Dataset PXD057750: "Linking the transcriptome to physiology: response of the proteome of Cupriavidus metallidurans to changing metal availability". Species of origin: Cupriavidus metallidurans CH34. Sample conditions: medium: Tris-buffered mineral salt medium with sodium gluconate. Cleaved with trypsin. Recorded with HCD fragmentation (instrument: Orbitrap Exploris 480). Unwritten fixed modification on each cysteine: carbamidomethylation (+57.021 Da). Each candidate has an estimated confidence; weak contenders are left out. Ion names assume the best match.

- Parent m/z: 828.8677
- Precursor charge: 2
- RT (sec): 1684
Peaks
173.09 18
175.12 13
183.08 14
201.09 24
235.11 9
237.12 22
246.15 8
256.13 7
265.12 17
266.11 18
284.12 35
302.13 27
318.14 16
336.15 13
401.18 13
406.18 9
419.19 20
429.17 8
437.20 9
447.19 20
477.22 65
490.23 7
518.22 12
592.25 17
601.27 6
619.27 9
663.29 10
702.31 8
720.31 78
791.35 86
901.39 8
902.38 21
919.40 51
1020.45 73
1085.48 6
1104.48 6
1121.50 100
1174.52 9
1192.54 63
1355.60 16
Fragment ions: 173.09 = a2; 175.12 = y1; 183.08 = b2-H2O; 201.09 = b2; 235.11 = int YA; 237.12 = int TY-CO; 246.15 = y2; 265.12 = int TY; 284.12 = b3-H2O; 302.13 = b3; 318.14 = int ATY-H2O; 336.15 = int ATY; 406.18 = y3; 437.20 = int TYAT; 447.19 = b4-H2O; 477.22 = y4; 518.22 = b5-H2O; 592.25 = y5; 619.27 = b6-H2O; 663.29 = y6; 720.31 = y7; 791.35 = y8; 901.39 = y9-H2O; 902.38 = y9-NH3; 919.40 = y9; 1020.45 = y10; 1121.50 = y11; 1174.52 = y12-H2O; 1192.54 = y12; 1355.60 = y13
Candidate sequences:
#1 EATYATTQAGADACAR [99%]
Chemical formula: C66H105N21O27S; Theoretical neutral mass: 1655.7209 Da; Error: -0.1 ppm; Intensity explained: 90%; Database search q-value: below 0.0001; Neutral mass: 1655.721 Da; Order not shown by the fragments: E1-A2